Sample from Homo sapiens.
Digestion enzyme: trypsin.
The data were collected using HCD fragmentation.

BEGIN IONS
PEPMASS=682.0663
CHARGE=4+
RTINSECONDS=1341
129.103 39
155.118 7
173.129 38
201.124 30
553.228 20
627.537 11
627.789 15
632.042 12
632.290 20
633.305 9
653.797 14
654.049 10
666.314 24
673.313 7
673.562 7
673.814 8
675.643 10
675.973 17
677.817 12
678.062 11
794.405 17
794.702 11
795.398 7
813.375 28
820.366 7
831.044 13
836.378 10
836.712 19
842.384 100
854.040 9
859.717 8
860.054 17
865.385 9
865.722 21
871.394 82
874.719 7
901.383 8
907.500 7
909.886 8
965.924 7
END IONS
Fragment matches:
  129.103 y1-H2O
  173.129 a2
  201.124 b2
  632.042 y22++++
  632.290 y22++++ 13C
  633.305 y11++
  653.797 y23++++
  654.049 y23++++ 13C
  673.313 b12++
  673.814 b12++ 13C
  677.817 precursor-NH3++++
  678.062 precursor-NH3++++ 13C
  813.375 y21+++
  842.384 y22+++
  871.394 y23+++
  901.383 b16-H2O++
Interpretation: LSSGNEENKKEEDN(+0.98)DEIKIGTSC(+57.02)K
Probability: 45%
Not ruled out: LSSGN(+0.98)EENKKEEDNDEIKIGTSC(+57.02)K, 5%; LSSGNEEN(+0.98)KKEEDNDEIKIGTSC(+57.02)K, 5%
Observed mass: 2724.236 Da